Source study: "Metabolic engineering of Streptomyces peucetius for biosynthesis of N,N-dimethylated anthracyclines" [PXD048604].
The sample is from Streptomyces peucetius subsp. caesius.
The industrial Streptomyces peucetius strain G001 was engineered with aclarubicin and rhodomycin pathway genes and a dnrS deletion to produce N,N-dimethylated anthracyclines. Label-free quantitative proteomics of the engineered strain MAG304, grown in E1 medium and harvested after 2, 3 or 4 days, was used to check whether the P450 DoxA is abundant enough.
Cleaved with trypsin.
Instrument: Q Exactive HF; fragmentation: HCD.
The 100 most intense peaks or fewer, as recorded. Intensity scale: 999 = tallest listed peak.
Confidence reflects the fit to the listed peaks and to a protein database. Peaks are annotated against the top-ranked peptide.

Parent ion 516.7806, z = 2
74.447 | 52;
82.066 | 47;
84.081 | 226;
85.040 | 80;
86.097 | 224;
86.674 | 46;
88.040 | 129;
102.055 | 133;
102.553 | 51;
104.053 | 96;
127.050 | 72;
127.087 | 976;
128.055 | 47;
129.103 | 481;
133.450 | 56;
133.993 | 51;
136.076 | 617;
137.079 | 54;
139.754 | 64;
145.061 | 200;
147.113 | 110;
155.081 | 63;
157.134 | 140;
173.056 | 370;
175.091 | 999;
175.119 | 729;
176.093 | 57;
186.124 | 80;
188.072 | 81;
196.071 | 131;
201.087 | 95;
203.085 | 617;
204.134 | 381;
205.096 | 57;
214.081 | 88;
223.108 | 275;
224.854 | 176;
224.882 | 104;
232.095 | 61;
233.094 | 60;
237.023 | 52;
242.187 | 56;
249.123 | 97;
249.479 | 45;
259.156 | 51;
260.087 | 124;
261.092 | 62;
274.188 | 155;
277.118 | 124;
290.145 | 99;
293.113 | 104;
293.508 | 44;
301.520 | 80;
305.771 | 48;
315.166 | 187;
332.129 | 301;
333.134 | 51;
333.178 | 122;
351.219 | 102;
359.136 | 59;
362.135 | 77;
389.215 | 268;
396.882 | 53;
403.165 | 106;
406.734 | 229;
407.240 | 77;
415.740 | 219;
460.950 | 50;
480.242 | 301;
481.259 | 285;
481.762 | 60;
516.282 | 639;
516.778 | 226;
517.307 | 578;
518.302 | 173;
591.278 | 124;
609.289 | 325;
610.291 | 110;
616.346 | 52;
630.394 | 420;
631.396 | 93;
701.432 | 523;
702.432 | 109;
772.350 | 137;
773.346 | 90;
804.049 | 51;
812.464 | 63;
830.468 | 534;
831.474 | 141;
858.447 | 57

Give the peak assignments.
175.119  y1+ +R
290.145  y2+ +D
389.215  y3+ +V
259.156  y4++ +K
630.394  y5+ +L
701.432  y6+ +A
351.219  y6++
830.468  y7+ +E
415.740  y7++
481.259  y8++ +M
203.085  b2+ +AM
332.129  b3+ +E
403.165  b4+ +A
858.447  b8+
812.464  y7-H2O+
406.734  y7-H2O++
175.091  a2+
516.778  precursor++
201.087  int EA
233.094  int ME-CO
242.187  int LK
261.092  int ME
84.081  immonium K-NH3
86.097  immonium L/I
88.040  immonium D
102.055  immonium E
104.053  immonium M
176.093  a2+ iso1
333.134  b3+ iso1
407.240  y7-H2O++ iso1
481.762  y8++ iso1
631.396  y5+ iso1
702.432  y6+ iso1
831.474  y7+ iso1

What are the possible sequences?
AMEALKVDR
Chance of being right: 0.99
Probable second peptide in the scan: DGSYEFEGK [z=2] - y1+ 147.113, b2+ 173.056, y2+ 204.134, b3+ 260.087, y3+ 333.178, y4+ 480.242, y5+ 609.289, y6+ 772.350